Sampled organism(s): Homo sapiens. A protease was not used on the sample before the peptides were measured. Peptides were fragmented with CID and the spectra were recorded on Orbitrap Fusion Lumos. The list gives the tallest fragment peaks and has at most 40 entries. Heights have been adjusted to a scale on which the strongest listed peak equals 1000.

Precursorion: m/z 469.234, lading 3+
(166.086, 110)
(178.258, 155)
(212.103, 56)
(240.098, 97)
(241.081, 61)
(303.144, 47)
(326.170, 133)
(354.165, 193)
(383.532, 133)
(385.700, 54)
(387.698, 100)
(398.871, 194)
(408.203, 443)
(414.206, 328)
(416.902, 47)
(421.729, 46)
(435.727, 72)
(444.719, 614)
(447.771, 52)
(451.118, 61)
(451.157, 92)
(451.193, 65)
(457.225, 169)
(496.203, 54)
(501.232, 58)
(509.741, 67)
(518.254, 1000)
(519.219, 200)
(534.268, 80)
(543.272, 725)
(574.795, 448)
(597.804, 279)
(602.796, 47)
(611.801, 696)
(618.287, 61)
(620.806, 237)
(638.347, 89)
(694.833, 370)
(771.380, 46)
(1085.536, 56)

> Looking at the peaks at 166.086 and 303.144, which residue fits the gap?
Peak-to-peak difference 137.058; matches histidine (H), residue mass 137.059.

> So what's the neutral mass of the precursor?
M = (m/z − 1.00728) × 3 = 1404.680 Da.

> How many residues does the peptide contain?
Length: 11 residues.

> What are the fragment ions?
y1 = 166.09; b2-H2O = 240.10; b2-NH3 = 241.08; y2 = 303.14; b3-NH3 = 354.17; y9(3+) = 383.53; b6-H2O(2+) = 385.70; y6(2+) = 387.70; b7-NH3(2+) = 435.73; y7(2+) = 444.72; b4-NH3 = 501.23; y8-NH3(2+) = 509.74; y4 = 519.22; b9-H2O(2+) = 543.27; y9(2+) = 574.80; b10-H2O(2+) = 611.80; y5 = 618.29; b10(2+) = 620.81; b6-NH3 = 771.38; b9-H2O = 1085.54

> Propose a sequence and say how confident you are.
QEIFNRVSEHF - near certain, 99%